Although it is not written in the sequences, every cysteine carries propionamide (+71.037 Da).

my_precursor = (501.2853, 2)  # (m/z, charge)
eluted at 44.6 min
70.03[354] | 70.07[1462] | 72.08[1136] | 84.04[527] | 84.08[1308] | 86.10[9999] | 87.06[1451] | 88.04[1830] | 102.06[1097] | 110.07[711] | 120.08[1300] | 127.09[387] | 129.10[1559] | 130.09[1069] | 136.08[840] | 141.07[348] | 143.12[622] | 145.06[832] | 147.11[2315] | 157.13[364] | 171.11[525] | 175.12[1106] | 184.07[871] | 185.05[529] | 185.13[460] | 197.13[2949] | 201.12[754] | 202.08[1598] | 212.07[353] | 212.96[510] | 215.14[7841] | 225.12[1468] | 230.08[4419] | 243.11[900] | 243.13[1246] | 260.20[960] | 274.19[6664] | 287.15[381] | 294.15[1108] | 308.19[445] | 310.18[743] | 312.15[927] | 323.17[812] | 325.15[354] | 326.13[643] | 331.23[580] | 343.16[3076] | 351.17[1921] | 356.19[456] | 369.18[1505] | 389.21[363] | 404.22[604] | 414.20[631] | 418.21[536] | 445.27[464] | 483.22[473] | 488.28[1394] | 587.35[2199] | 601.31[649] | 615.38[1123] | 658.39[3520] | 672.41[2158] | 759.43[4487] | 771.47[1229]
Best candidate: ELSGLGNALK, secure
Modifications: none; Molecular formula: C43H76N12O15; Theoretical neutral mass: 1000.5553 Da; Mass error: +0.7 ppm; Bonds covered: 7 of 9; Protein match: Very long-chain specific acyl-CoA dehydrogenase, mitochondrial (ACADVL, P48818); Location: 483-492; Protein's organism: Bos taurus
Ion assignments:
immonium E-H2O	84.04
immonium K-NH3	84.08
immonium L/I	86.10
immonium N	87.06
a1+	102.06
y1-H2O+	129.10
y1-NH3+	130.09
y1+	147.11
a2+	215.14
b2-H2O+	225.12
internal GNA	243.11
b2+	243.13
y2+	260.20
y6++	308.19
b3-H2O+	312.15
y3+	331.23
internal LGNA	356.19
b4-H2O+	369.18
y4+	445.27
y6+	615.38
y7+	672.41
y8+	759.43
Further peaks fit a co-eluting peptide: NDLAVVDVR [z=2] - y1+ 175.12, b2+ 230.08, y2+ 274.19, b3+ 343.16, y3+ 389.21, b4+ 414.20, y4+ 488.28, y5+ 587.35, y6+ 658.39, y7+ 771.47

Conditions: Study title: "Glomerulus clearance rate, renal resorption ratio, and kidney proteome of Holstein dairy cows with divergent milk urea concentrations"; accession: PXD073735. Sample origin: Bos taurus. Enzyme used for proteolysis: trypsin. Acquisition was done on Q Exactive HF.